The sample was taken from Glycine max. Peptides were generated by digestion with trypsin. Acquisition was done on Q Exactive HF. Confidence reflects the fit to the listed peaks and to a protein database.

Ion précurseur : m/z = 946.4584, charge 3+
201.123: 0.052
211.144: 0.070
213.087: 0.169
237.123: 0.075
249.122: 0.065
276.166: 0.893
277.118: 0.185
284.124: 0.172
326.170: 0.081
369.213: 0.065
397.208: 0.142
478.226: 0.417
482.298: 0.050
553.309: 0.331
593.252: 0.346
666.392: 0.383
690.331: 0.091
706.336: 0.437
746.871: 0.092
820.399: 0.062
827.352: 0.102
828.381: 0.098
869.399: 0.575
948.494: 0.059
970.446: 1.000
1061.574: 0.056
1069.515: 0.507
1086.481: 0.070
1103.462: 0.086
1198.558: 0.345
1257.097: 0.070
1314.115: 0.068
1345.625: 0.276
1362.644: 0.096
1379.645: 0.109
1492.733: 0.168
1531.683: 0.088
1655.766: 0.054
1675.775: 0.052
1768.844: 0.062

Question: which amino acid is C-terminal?
Arginine [R].

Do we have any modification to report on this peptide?
No reportable modification.

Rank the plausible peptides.
IPDALRPPSNTGSGEFEVTYLDSDTR (firm, 99%)

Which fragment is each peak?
[(201.123, "int VT"), (211.144, "b2+"), (213.087, "int PD"), (249.122, "int EF-CO"), (276.166, "y2+"), (277.118, "int EF"), (284.124, "int PDA"), (326.170, "b3+"), (369.213, "a4+"), (397.208, "b4+"), (478.226, "y4+"), (553.309, "int PDALR"), (593.252, "y5+"), (666.392, "b6+"), (706.336, "y6+"), (746.871, "b15++"), (820.399, "b16++"), (869.399, "y7+"), (970.446, "y8+"), (1061.574, "b10+"), (1069.515, "y9+"), (1086.481, "y20++"), (1198.558, "y10+"), (1314.115, "y24++"), (1345.625, "y11+"), (1362.644, "y25++"), (1492.733, "b15+"), (1531.683, "y13+"), (1768.844, "b17+")]

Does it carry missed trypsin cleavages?
No site was missed.

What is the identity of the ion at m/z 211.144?
The ion observed at m/z 211.144 is b2+. It represents the first 2 residues (IP), charge 1+.